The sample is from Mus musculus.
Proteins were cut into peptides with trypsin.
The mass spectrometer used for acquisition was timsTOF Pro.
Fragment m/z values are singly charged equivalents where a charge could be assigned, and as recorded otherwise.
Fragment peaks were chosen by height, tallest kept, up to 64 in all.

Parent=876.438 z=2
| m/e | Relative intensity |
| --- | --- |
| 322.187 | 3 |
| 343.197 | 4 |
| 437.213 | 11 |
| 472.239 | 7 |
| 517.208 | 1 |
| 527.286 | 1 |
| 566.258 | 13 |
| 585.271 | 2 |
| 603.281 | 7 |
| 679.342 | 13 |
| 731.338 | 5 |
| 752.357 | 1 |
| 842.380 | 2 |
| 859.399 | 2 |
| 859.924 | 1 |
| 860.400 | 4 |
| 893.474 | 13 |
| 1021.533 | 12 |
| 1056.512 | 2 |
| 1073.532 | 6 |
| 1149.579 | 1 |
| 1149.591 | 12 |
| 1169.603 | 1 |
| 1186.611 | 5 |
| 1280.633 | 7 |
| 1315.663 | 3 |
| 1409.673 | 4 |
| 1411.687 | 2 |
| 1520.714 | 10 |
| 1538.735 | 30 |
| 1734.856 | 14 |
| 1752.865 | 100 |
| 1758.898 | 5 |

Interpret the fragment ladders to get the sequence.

The precursor at m/z 876.438, charge 2+, has a neutral mass of 1750.861 Da.

y series read C-terminus first; origin at water plus a proton (19.018):
y2 322.187: +303.169 = a gap (could be F + R, in either order)
y3 437.213: +115.026 = D
y4 566.258: +129.045 = E
y5 679.342: +113.084 = L/I
y ion 893.474: +214.132 = a gap (could be L/I + T, in either order)
y ion 1021.533: +128.059 = Q
y ion 1149.591: +128.058 = Q
y ion 1280.633: +131.042 = M
y ion 1409.673: +129.040 = E
Last y -> MH+ (whole peptide): 342.20 = a gap (could be R + W, in either order)

The b series goes from the N-terminus, and its starting value is a proton (1.007):
b ion 343.197: +342.190 = a gap (could be R + W, in either order)
b ion 472.239: +129.042 = E
b ion 603.281: +131.042 = M
b ion 731.338: +128.057 = Q
b ion 859.399: +128.061 = Q
b ion 1073.532: +214.133 = a gap (could be L/I + T, in either order)
b ion 1186.611: +113.079 = L/I
b ion 1315.663: +129.052 = E
Subtract the last b ion from the whole peptide (MH+, less water): 418.20 = a gap, left open

That gives <342.190>EMQQ<214.133>LED<303.169>; these steps do not settle the rest. L = Leu or Ile.

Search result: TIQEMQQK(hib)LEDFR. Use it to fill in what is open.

TIQ accounts for the 342.190 gap (calc. 342.190).
K(hib) accounts for the 214.133 gap (calc. 214.132).
FR accounts for the 303.169 gap (calc. 303.170).
Whole peptide: calculated 1750.856 Da, measured 1750.861.

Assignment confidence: 90%
Peak identities:
679.342 → y5
893.474 → y6
566.258 → y4
1021.533 → y7
1149.591 → y8
437.213 → y3
1520.714 → y11-NH3
1280.633 → y9
472.239 → b4
603.281 → b5
1073.532 → b8
731.338 → b6
1186.611 → b9
1409.673 → y10
343.197 → b3
322.187 → y2
1315.663 → b10
859.399 → b7
585.271 → b5-H2O
1056.512 → b8-NH3
517.208 → internal-QEMQ